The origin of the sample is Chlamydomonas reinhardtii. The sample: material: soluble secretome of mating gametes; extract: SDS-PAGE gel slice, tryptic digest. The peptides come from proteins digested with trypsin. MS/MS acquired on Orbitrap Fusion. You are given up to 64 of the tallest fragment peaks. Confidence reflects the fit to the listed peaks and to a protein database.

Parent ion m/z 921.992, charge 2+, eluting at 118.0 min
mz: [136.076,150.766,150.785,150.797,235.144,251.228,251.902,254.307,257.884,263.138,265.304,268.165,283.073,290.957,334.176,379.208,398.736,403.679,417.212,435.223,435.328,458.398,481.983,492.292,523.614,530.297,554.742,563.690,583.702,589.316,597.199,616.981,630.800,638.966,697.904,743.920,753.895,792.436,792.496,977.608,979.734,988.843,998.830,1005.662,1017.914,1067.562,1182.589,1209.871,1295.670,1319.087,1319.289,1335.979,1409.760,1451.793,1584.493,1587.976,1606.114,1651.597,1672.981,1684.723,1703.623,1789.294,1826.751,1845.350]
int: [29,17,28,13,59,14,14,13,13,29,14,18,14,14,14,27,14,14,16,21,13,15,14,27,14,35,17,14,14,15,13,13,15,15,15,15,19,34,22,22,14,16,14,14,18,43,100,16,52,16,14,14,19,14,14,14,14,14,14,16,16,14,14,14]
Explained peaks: 136.076 [immonium Y] | 235.144 [a(2)] | 263.138 [b(2)] | 334.176 [b(3)] | 379.208 [y(3)] | 417.212 [b(4)-H2O] | 435.223 [b(4)] | 492.292 [y(4)] | 530.297 [b(5)-H2O] | 792.436 [y(7)] | 1067.562 [y(9)] | 1182.589 [y(10)] | 1295.670 [y(11)]
Peptide: YVATLIDFQNSVLGFR [almost certain, 99%]
Mods: none; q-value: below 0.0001; Taxon: Chlamydomonas reinhardtii; Order not shown by the fragments: Y1-V2, F8-Q9, N10-V12, G14-R16